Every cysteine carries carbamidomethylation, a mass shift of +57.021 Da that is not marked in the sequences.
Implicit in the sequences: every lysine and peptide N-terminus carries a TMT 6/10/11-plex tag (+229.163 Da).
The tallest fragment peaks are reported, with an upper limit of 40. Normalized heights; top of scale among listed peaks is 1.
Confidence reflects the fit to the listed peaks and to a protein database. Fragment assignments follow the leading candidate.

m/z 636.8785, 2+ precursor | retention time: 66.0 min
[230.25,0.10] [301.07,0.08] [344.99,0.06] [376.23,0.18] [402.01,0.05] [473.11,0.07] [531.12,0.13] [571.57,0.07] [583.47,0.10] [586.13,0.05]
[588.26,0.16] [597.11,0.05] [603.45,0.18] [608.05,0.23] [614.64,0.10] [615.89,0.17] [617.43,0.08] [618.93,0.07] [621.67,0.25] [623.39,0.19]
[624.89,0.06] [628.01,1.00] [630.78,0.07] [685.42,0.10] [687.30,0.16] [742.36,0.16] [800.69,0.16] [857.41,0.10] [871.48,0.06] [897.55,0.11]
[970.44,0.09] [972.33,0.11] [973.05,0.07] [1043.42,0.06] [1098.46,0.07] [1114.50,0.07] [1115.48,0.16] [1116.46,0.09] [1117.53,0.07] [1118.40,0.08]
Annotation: 301.07 b(1); 402.01 b(2); 473.11 y(4); 531.12 b(3); 586.13 y(5); 588.26 b(4); 628.01 precursor-H2O^2; 685.42 y(6); 687.30 b(5); 742.36 y(7); 857.41 b(7); 871.48 y(8); 970.44 b(8); 972.33 y(9); 1098.46 b(9)
Rank 1: ATEGVLGLQR
Match probability: 0.99
Could also be: nothing close
Calculated monoisotopic mass: 1271.7400 Da
Share of listed intensity explained: 46%
Organism: Mus musculus
Order taken from the database: none

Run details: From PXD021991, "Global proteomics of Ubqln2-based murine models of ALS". Species listed for the study: Homo sapiens and Mus musculus. Experimental condition: material: hippocampus; tmt channels: Ubqln2 knockout and wild type littermates mixed; method: TMT10-plex SPS-MS3, Orbitrap Fusion; fraction: 4. Protein digestion was performed with trypsin. How were the ions fragmented? By CID. Fragments were measured at unit resolution, so match them within 0.5 m/z.